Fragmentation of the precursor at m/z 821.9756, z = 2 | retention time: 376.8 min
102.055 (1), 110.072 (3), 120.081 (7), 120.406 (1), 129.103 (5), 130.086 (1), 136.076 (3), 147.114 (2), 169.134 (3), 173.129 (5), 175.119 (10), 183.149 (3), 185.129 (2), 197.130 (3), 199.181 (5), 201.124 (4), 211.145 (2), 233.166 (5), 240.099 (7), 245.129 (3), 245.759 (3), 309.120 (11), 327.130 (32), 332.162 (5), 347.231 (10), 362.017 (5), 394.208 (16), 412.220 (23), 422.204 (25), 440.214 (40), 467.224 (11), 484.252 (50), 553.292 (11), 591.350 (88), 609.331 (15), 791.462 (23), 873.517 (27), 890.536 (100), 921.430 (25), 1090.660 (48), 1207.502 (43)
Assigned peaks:
y1	147.11
y3	347.23
y5	591.35
y7	791.46
y8	890.54
y10	1090.66
b2	240.10
b3	327.13
b4	440.21
b5	553.29
y1-H2O	129.10
y1-NH3	130.09
y8-NH3	873.52
b3-H2O	309.12
b4-H2O	422.20
a4	412.22
int. SL-CO	173.13
int. LP-CO	183.15
int. SL	201.12
int. LP	211.15
int. PF	245.13
int. PFS	332.16
immonium F	120.08
Candidate: (-17.03)-QQSLLSLVSLPFSLK
ID confidence: secure, 99%
Theoretical neutral mass: 1641.9342 Da; Precursor mass error: +1.5 ppm; Explained intensity: 70%; Backbone bonds with an ion: 9 of 14; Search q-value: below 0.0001; Measured neutral mass: 1641.937 Da; Order taken from the database: Q1-Q2, S6-L7, S9-L10, P11-F12, S13-L14

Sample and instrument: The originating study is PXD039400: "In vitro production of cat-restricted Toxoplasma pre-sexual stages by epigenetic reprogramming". Species in the dataset: Homo sapiens and Toxoplasma gondii RH. Digested with trypsin. Spectra from Q Exactive HF.